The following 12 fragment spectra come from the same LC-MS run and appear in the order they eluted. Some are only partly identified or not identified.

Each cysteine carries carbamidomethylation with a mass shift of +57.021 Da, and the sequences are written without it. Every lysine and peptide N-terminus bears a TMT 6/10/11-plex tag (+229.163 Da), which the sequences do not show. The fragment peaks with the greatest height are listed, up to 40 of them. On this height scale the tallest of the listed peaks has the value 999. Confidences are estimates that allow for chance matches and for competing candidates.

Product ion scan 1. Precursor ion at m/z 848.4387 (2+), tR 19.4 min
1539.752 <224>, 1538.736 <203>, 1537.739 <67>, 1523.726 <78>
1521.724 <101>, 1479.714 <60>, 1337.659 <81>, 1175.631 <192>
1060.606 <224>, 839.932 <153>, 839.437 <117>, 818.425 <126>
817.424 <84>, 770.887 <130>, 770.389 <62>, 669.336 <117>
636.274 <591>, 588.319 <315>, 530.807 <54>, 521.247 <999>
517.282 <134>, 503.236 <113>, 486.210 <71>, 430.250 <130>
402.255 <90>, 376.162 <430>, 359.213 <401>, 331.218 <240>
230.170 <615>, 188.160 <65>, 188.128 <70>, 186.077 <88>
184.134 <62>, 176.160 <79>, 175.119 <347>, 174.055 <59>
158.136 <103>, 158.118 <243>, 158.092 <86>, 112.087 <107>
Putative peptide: EASAKDDQW(+31.99)R - 0.90
Bonds covered: 7 of 9; Neutral mass: 1694.863 Da
Fragment annotation:
  112.087 immonium R-NH3
  158.092 y1-NH3
  175.119 y1
  230.170 tag ion
  331.218 a1
  359.213 b1
  376.162 y2-NH3
  402.255 a2
  430.250 b2
  503.236 y3-H2O
  517.282 b3
  521.247 y3
  530.807 b6^2+
  588.319 b4
  636.274 y4
  669.336 y9^2+
  839.437 parent-H2O^2+
  839.932 parent-NH3^2+
  1060.606 b6
  1175.631 b7
  1337.659 y9

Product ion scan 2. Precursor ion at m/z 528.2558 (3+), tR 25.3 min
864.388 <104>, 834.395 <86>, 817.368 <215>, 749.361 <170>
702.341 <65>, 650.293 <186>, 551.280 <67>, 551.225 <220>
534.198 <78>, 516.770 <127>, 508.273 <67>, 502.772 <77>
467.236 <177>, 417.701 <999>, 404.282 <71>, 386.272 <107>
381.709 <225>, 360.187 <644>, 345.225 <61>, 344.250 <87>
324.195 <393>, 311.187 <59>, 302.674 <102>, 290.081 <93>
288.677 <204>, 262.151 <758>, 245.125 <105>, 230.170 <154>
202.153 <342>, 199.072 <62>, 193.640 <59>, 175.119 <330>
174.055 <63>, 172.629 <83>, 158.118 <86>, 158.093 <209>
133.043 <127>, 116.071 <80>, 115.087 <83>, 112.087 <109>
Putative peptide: RW(+31.99)DDVVCESR - 0.90
Bonds covered: 8 of 9; Neutral mass: 1581.746 Da
Fragment annotation:
  112.087 immonium R-NH3
  133.043 immonium C(cam)
  158.093 y1-NH3
  175.119 y1
  193.640 b1^2+
  230.170 tag ion
  245.125 y2-NH3
  262.151 y2
  290.081 int CE
  302.674 b2^2+
  360.187 b3^2+
  386.272 b1
  417.701 b4^2+
  467.236 b5^2+
  516.770 b6^2+
  534.198 y4-NH3
  551.225 y4
  650.293 y5
  702.341 b3-NH3
  749.361 y6
  817.368 b4-NH3
  834.395 b4
  864.388 y7

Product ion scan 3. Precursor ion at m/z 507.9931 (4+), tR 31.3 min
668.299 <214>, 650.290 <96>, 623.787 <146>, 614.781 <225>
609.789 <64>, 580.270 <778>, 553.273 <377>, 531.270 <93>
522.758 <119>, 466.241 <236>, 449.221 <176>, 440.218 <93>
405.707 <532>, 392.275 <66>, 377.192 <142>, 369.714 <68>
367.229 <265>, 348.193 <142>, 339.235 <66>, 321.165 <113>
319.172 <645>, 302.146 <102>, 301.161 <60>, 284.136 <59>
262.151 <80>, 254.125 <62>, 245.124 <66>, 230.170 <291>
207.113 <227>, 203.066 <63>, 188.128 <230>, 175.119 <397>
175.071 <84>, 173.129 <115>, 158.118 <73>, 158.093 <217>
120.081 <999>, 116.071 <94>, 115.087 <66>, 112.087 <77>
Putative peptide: HGRDDSFDSLDSFGSR as its M+2 isotope - 0.99
Bonds covered: 13 of 15; Neutral mass: 2027.943 Da (M+2 peak)
Fragment annotation:
  112.087 immonium R-NH3
  120.081 immonium F
  158.093 y1-NH3
  175.071 int DS-CO
  175.119 y1
  203.066 int DS
  230.170 tag ion
  245.124 y2-NH3
  262.151 y2
  301.161 y3-H2O
  302.146 y3-NH3
  319.172 y3
  339.235 a1
  348.193 b4^2+
  367.229 b1
  405.707 b5^2+
  440.218 b6-H2O^2+
  449.221 b6^2+
  466.241 y4
  522.758 b7^2+
  553.273 y5
  580.270 b8^2+
  614.781 b9-H2O^2+
  623.787 b9^2+
  650.290 y6-H2O
  668.299 y6

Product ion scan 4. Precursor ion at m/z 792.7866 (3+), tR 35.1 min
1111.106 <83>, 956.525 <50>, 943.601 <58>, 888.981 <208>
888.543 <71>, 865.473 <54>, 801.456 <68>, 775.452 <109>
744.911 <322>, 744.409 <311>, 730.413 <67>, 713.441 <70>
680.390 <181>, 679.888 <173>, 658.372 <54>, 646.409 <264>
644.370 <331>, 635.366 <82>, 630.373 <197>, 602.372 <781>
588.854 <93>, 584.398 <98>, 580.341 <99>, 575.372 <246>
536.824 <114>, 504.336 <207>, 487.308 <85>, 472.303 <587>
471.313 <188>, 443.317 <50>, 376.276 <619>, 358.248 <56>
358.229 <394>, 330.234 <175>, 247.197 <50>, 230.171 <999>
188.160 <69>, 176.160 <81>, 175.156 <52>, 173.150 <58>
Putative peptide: QKLDESQAELEAAQK as its M+1 isotope - 0.99
Bonds covered: 13 of 14; Neutral mass: 2375.338 Da (M+1 peak)
Fragment annotation:
  230.171 tag ion
  330.234 a1
  358.229 b1
  358.248 b2^2+
  376.276 y1
  472.303 b4^2+
  487.308 y2-NH3
  504.336 y2
  536.824 b5^2+
  575.372 y3
  580.341 b6^2+
  635.366 b7-H2O^2+
  644.370 b7^2+
  646.409 y4
  679.888 b8^2+
  680.390 b8^2+ isotope
  744.409 b9^2+
  744.911 b9^2+ isotope
  775.452 y5
  865.473 b11^2+
  888.543 y6
  943.601 b4

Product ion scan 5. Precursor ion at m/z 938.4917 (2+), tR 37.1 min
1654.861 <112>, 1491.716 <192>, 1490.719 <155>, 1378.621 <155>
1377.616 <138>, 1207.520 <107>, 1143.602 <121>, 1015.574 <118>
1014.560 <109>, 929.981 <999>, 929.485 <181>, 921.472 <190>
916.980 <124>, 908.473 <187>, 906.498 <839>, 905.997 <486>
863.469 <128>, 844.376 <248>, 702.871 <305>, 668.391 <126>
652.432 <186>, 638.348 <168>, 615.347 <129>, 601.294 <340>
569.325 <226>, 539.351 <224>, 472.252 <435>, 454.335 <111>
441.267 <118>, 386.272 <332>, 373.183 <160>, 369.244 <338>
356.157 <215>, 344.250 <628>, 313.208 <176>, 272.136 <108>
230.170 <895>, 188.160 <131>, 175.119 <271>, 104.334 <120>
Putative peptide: RIGIFSENEEVTD(-18.01)R - 0.85 / anything else - 0.15
Bonds covered: 9 of 13; Neutral mass: 1874.969 Da
Fragment annotation:
  175.119 y1
  230.170 tag ion
  272.136 y2
  356.157 y3-NH3
  373.183 y3
  386.272 b1
  472.252 y4
  539.351 b3-NH3
  601.294 y5
  638.348 b9^2+
  652.432 b4-NH3
  702.871 b10^2+
  844.376 y7
  929.485 parent-H2O^2+
  929.981 parent-NH3^2+
  1015.574 b7-NH3
  1207.520 y10
  1377.616 y12
  1378.621 y12 isotope
  1490.719 y13
  1491.716 y13 isotope

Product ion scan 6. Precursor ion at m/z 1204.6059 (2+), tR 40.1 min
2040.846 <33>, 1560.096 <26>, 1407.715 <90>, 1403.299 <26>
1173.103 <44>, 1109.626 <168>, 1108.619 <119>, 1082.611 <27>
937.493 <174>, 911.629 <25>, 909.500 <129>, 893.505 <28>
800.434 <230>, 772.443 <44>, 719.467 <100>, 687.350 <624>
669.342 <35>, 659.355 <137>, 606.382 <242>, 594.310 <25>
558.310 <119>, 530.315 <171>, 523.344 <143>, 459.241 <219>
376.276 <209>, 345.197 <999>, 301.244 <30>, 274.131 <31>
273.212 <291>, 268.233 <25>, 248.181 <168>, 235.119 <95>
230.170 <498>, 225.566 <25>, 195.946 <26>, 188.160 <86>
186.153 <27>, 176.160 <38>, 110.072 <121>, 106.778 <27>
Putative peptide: N(+0.98)NVEIHPTSNCEIM(+15.99)FK - 0.90 / N(+0.98)NVEIHP(+15.99)TSNCEIMFK - 0.10
Bonds covered: 8 of 15; Neutral mass: 2407.197 Da
Fragment annotation, taking the likeliest candidate:
  110.072 immonium H
  230.170 tag ion
  235.119 int HP
  345.197 b1
  376.276 y1
  459.241 b2
  523.344 y2
  530.315 a3
  558.310 b3
  606.382 y3-CH4SO
  659.355 a4
  669.342 b4-H2O
  687.350 b4
  719.467 y4-CH4SO
  772.443 a5
  800.434 b5
  909.500 a6
  937.493 b6
  1407.715 y10-CH4SO

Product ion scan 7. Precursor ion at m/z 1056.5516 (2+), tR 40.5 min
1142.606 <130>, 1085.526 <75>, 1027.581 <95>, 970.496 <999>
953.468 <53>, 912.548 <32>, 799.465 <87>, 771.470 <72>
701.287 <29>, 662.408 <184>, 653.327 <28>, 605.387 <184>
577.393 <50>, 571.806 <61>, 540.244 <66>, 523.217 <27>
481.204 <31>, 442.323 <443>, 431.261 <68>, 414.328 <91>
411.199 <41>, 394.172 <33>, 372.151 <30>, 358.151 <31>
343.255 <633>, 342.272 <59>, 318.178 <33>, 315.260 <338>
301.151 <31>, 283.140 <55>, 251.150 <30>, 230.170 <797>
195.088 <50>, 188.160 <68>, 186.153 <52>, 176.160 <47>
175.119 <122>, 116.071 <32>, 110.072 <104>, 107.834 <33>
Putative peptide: IVYGHLDDPANQEIE(+14.02)R - 0.90
Bonds covered: 11 of 15; Neutral mass: 2111.089 Da
Fragment annotation:
  110.072 immonium H
  175.119 y1
  195.088 int GH
  230.170 tag ion
  251.150 int HL
  283.140 int PAN
  301.151 y2-NH3
  315.260 a1
  318.178 y2
  343.255 b1
  358.151 int YGH
  372.151 int NQE
  411.199 int PANQ
  414.328 a2
  431.261 y3
  442.323 b2
  481.204 int HLDD
  540.244 int PANQE
  571.806 b8^2+
  577.393 a3
  605.387 b3
  653.327 int PANQEI
  662.408 b4
  771.470 a5
  799.465 b5
  912.548 b6
  953.468 y8-NH3
  970.496 y8
  1027.581 b7
  1085.526 y9
  1142.606 b8

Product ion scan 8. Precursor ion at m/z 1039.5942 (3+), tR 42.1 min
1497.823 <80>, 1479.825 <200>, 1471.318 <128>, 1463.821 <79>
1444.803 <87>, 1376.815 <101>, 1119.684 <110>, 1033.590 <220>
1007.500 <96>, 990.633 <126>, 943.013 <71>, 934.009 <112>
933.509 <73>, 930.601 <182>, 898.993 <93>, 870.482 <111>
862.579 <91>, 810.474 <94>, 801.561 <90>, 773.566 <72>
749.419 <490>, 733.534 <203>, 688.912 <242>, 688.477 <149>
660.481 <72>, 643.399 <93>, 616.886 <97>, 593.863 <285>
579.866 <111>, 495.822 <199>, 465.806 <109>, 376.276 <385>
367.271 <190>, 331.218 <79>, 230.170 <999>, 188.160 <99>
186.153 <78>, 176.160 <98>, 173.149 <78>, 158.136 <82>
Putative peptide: no confident match
Neutral mass: 3115.761 Da

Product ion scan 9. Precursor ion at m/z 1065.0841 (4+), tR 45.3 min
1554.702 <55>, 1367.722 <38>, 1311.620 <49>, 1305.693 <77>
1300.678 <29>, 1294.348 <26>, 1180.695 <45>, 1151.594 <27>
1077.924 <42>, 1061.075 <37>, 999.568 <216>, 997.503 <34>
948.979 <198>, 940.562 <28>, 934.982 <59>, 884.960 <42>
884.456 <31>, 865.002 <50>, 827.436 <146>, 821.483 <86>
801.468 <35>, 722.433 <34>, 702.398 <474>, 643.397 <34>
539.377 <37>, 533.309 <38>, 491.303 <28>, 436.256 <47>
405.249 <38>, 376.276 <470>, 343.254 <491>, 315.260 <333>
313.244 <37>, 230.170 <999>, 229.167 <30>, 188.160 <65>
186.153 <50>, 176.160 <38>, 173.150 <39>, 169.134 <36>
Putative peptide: LPVNSGVEVEREDNEPPPLQVSPTSKPTVPNDK as its M+1 isotope - 0.90
Bonds covered: 15 of 32; Neutral mass: 4256.307 Da (M+1 peak)
Fragment annotation:
  230.170 tag ion
  315.260 a1
  343.254 b1
  376.276 y1
  405.249 int PPPL
  436.256 int PPLQ
  491.303 y2
  533.309 int PPPLQ
  539.377 b3
  643.397 int PTSK
  702.398 y4
  722.433 y9^2+
  801.468 y5
  821.483 y11^2+
  827.436 b13^2+
  865.002 y12^2+
  884.456 b14^2+
  884.960 b14^2+ isotope
  948.979 b15^2+
  997.503 b16^2+
  999.568 y7
  1077.924 y25^3+
  1180.695 y18^2+
  1294.348 b32^3+

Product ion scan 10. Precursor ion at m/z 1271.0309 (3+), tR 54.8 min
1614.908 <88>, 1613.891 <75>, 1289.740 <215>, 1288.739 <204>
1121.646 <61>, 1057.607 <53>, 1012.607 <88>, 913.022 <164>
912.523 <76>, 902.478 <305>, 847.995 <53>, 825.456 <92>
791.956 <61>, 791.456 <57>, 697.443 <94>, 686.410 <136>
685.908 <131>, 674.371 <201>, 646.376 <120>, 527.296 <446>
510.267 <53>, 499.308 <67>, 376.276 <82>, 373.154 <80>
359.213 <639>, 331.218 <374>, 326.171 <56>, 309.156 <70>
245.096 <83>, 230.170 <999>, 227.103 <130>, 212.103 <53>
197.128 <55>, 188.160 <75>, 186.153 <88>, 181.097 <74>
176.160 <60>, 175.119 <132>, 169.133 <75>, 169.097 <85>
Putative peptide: EPAFPELKPNLEPM(+15.99)QPEVPAPVVGLQPPASR as its M+2 isotope - 0.75 / EPAFPELKPNLEP(+15.99)MQPEVPAPVVGLQPPASR as its M+2 isotope - 0.10 / anything else - 0.15
Neutral mass: 3810.071 Da (M+2 peak)
Fragment annotation, taking the likeliest candidate:
  169.097 int PA
  169.133 int VP-CO
  175.119 y1
  197.128 int VP
  212.103 int PN
  227.103 int PE
  230.170 tag ion
  245.096 int PM(+15.99)
  326.171 int PEV
  331.218 a1
  359.213 b1
  373.154 int PM(+15.99)Q
  499.308 a3
  510.267 y5-NH3
  646.376 a4
  674.371 b4
  685.908 b8^2+
  686.410 b8^2+ isotope
  697.443 int PELK
  791.456 b10^2+
  791.956 b10^2+ isotope
  825.456 y8
  847.995 b11^2+
  912.523 b12^2+
  913.022 b12^2+ isotope
  1288.739 y13
  1289.740 y13 isotope
  1613.891 y16
  1614.908 y16 isotope

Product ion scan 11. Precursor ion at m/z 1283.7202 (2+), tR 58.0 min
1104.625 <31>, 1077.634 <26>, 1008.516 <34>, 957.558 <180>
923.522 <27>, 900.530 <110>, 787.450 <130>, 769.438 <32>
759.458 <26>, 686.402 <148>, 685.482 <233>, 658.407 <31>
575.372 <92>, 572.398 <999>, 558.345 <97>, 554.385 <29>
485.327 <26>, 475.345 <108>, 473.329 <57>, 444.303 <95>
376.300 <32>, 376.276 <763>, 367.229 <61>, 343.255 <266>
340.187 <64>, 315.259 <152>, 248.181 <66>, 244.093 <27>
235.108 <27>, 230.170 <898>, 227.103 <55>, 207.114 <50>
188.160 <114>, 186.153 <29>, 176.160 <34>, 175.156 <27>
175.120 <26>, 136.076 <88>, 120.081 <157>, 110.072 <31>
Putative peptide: LTNQTLGFSFAVEQDIPVK as its M+1 isotope - 0.95
Bonds covered: 12 of 18; Neutral mass: 2565.426 Da (M+1 peak)
Fragment annotation:
  120.081 immonium F
  207.114 int FS-CO
  230.170 tag ion
  235.108 int FS
  244.093 int QD
  315.259 a1
  343.255 b1
  376.276 y1
  444.303 b2
  475.345 y2
  554.385 y3-H2O
  558.345 b3
  572.398 y3
  658.407 a4
  685.482 y4
  686.402 b4
  759.458 a5
  769.438 b5-H2O
  787.450 b5
  900.530 b6
  957.558 b7
  1104.625 b8

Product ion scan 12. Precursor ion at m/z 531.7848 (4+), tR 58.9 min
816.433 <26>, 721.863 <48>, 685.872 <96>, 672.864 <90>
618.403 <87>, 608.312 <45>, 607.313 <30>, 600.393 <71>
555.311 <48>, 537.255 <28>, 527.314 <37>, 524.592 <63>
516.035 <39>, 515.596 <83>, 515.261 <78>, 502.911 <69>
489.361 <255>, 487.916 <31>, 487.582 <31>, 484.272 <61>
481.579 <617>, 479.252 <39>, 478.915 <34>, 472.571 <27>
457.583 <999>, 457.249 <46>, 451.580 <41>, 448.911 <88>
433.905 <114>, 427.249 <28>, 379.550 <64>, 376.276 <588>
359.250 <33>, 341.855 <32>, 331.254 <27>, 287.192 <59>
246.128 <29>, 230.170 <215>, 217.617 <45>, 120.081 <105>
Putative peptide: GM(+15.99)GGAFVLVLYDEIK, carrying a calcium ion in place of two protons (+37.947 Da) at an undetermined site - 0.40 / anything else - 0.60
Neutral mass: 2123.110 Da
Fragment annotation:
  120.081 immonium F
  230.170 tag ion
  287.192 b1
  359.250 y1-NH3
  376.276 y1
  427.249 b3-CH4SO
  484.272 b4-CH4SO
  489.361 y2
  515.261 y6-H2O^2+
  555.311 b5-CH4SO
  600.393 y3-H2O
  618.403 y3

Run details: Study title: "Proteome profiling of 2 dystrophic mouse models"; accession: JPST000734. Sample source (organism): Mus musculus. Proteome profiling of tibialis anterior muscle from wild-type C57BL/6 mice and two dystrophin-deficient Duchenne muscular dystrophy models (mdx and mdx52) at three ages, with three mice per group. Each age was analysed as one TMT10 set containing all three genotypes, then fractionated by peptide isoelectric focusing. Experimental condition: strain: C57BL/6 background; material: tibialis anterior muscle; health: mixed: healthy and Duchenne muscular dystrophy models; time: 80 weeks of age; multiplexed genotypes: wild type, mdx, mdx52 (3 mice each); fraction: IEF fraction 47. Digestion was done with trypsin. Spectra were acquired by HCD fragmentation; the instrument was Q Exactive.